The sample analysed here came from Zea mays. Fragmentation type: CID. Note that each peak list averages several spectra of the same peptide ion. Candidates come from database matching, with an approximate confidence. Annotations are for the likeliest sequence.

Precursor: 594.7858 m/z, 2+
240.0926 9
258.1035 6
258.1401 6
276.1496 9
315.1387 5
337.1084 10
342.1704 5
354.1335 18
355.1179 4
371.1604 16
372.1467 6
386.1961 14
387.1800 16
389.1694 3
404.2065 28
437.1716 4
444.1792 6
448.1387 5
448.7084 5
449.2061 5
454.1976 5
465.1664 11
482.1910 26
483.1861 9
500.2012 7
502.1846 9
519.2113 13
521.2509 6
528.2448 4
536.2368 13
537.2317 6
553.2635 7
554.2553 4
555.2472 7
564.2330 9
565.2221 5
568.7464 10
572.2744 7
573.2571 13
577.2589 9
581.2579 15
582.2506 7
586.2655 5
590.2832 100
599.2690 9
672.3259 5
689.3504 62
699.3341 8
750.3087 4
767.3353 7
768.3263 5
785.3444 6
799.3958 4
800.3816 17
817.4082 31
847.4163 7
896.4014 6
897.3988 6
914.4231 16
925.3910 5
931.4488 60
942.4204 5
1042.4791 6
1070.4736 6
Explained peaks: 590.2832 (y4) | 689.3504 (y5) | 931.4488 (y7) | 817.4082 (y6) | 404.2065 (y3) | 482.1910 (b4-H2O) | 354.1335 (b3-H2O) | 800.3816 (y6-NH3) | 387.1800 (y3-NH3) | 371.1604 (internal QNQ) | 914.4231 (y7-NH3) | 581.2579 (b5-H2O) | 386.1961 (y3-H2O) | 573.2571 (y4-NH3) | 240.0926 (b2-H2O) | 276.1496 (y2) | 483.1861 (b4-H2O isotope) | 599.2690 (b5) | 767.3353 (b6-H2O) | 572.2744 (y4-H2O) | 500.2012 (b4) | 372.1467 (b3) | 258.1035 (b2) | 258.1401 (y2-H2O) | 521.2509 (y8-H2O++) | 444.1792 (internal WQE) | 785.3444 (b6) | 342.1704 (internal NQV) | 768.3263 (b6-NH3) | 586.2655 (prec-NH3++) | 672.3259 (y5-NH3) | 315.1387 (internal WQ) | 528.2448 (internal NQVW) | 355.1179 (b3-NH3) | 799.3958 (y6-H2O)
Best hit: EQNQVWQEK (prob. 0.99)
Mods: none
Calculated monoisotopic mass: 1187.5571 Da
Bonds covered: 6 of 8